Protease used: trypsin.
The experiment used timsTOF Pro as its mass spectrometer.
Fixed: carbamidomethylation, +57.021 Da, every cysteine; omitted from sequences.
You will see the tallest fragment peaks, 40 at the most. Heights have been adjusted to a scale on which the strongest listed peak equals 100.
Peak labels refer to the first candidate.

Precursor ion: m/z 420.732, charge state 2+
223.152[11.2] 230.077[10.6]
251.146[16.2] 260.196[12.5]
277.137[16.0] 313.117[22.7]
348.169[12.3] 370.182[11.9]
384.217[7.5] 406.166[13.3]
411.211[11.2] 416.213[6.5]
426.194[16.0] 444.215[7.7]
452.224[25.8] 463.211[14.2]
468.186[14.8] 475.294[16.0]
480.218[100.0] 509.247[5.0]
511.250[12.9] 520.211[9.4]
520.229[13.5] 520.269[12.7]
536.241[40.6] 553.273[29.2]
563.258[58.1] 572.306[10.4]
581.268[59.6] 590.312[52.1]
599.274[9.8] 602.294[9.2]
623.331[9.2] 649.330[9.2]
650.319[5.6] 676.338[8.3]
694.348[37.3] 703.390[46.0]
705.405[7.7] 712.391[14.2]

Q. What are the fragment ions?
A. 223.152: a2+ | 230.077: int(DN) | 251.146: b2+ | 260.196: y2+ | 348.169: b3-H2O+ | 452.224: a4+ | 475.294: y4+ | 480.218: b4+ | 553.273: a5+ | 563.258: b5-H2O+ | 572.306: y5-H2O+ | 581.268: b5+ | 590.312: y5+ | 676.338: b6-H2O+ | 694.348: b6+ | 703.390: y6+

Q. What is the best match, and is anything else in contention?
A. {"HLDNTLK": "99%"}